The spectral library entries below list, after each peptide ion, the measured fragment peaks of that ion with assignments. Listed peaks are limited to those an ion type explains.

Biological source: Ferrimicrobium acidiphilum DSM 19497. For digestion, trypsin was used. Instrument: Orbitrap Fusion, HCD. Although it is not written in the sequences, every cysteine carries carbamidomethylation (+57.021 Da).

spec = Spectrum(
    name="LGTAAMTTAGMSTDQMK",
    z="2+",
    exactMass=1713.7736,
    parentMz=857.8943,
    ions=[
    (147.112, 22, "y1"),
    (171.112, 43, "b2"),
    (212.102, 72, "internal-GTA-18"),
    (226.118, 20, "internal-TAA-18"),
    (230.115, 23, "internal-GTA"),
    (244.128, 46, "internal-TAA"),
    (254.148, 114, "b3-18"),
    (272.160, 105, "b3"),
    (278.151, 51, "y2"),
    (301.150, 133, "internal-GTAA"),
    (315.204, 28, "a4"),
    (325.185, 111, "b4-18"),
    (343.197, 51, "b4"),
    (386.238, 92, "a5"),
    (388.202, 31, "y3-18"),
    (389.183, 53, "y3-17"),
    (396.222, 141, "b5-18"),
    (406.210, 74, "y3"),
    (414.233, 112, "b5"),
    (521.234, 96, "y4"),
    (527.264, 152, "b6-18"),
    (545.277, 53, "b6"),
    (622.287, 93, "y5"),
    (628.313, 53, "b7-18"),
    (709.318, 284, "y6"),
    (729.359, 37, "b8-18"),
    (763.840, 25, "y15-18^2+"),
    (800.395, 40, "b9-18"),
    (840.365, 144, "y7"),
    (848.894, 94, "precursor-18^2+"),
    (897.380, 717, "y8"),
    (968.415, 540, "y9"),
    (1051.454, 25, "y10-18"),
    (1069.465, 734, "y10"),
    (1152.498, 91, "y11-18"),
    (1170.513, 999, "y11"),
    (1283.545, 108, "y12-18"),
    (1284.530, 33, "y12-17"),
    (1301.553, 809, "y12"),
    (1354.580, 62, "y13-18"),
    (1372.589, 490, "y13"),
    (1443.629, 85, "y14")
]
)
ID confidence: 0.99